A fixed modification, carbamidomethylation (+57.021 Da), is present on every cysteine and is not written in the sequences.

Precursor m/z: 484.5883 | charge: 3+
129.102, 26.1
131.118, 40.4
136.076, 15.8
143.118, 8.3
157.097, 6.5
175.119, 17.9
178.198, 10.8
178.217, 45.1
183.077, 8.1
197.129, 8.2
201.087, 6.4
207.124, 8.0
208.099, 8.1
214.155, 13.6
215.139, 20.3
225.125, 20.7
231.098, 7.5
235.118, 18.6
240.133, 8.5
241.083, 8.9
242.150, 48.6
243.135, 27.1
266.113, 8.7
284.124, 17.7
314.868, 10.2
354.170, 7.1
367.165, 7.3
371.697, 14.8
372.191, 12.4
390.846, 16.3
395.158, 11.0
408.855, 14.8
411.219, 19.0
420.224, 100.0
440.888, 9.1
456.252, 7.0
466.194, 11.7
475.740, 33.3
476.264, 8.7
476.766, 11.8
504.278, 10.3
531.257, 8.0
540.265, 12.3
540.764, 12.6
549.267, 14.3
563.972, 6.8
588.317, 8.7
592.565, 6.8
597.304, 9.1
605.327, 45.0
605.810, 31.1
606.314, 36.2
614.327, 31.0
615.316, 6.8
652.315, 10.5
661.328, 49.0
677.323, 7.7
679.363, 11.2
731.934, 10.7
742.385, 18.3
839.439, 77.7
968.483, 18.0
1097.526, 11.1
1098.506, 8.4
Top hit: LQLEEPHTETVR
Posterior probability: 99%
PTMs: none
Chemical formula: C62H102N18O22
Error: +1.0 ppm
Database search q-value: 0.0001
Neutral mass: 1450.743 Da
Fragment annotation: {"y7^2": 420.224, "y7": 839.439, "y11-NH3^2": 661.328, "b2": 242.150, "y5": 605.327, "y10^2 13C": 606.314, "y8-H2O^2": 475.740, "y10^2": 605.810, "internal LE": 243.135, "b2-NH3": 225.125, "internal LE-CO": 215.139, "y7-H2O^2": 411.219, "internal PH": 235.118, "y6": 742.385, "y8": 968.483, "y1": 175.119, "y6^2": 371.697, "y9^2": 549.267, "a2": 214.155, "y9-H2O^2 13C": 540.764, "y9-H2O^2": 540.265, "y9": 1097.526, "y4": 504.278, "internal PH-CO": 207.124, "internal TE": 231.098}

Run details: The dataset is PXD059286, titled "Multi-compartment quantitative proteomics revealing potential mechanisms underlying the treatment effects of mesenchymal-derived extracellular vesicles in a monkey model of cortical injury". This one is from Macaca mulatta. Sample details: material: depleted plasma; health: cortical injury of primary motor cortex; time: 14 days after injury (before second infusion). Proteolytic enzyme: trypsin. The instrument in this experiment was Orbitrap Fusion Lumos; ions were fragmented by HCD.